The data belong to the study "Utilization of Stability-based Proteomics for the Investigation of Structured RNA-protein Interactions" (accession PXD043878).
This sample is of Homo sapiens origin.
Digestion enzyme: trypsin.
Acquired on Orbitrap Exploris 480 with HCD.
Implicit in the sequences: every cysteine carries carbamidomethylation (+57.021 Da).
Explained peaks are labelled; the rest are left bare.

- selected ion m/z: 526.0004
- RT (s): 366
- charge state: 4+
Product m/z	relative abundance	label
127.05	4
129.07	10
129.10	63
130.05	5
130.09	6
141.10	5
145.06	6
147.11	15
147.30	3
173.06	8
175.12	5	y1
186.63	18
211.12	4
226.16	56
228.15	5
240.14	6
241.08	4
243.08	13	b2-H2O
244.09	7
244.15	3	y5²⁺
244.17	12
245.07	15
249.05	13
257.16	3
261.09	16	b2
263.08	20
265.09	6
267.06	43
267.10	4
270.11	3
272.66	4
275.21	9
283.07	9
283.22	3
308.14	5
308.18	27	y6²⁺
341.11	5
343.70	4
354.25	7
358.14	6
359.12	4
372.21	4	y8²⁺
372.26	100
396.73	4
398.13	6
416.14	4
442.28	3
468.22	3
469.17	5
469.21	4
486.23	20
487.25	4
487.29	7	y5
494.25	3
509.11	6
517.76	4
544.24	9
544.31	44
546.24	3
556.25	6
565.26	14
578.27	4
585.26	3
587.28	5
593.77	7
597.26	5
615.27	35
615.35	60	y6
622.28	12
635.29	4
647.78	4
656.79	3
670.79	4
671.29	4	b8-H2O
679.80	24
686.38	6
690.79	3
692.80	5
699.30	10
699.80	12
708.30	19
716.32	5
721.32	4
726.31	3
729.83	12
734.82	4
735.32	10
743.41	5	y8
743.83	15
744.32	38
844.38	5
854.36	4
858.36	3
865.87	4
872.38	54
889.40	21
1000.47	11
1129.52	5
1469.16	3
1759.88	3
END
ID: [Acetyl]-M[Oxidation]AGSGGLGGGAGGGQGAGAGQGAALR
Match confidence: 55%
Alternatives: [Acetyl]-M[Oxidation]AGSGGLGGGAGGGQGAGGAQGAALR (prob. 5%)
The peaks leave doubt about the order of one residue pair.
Neutral mass: 2099.972 Da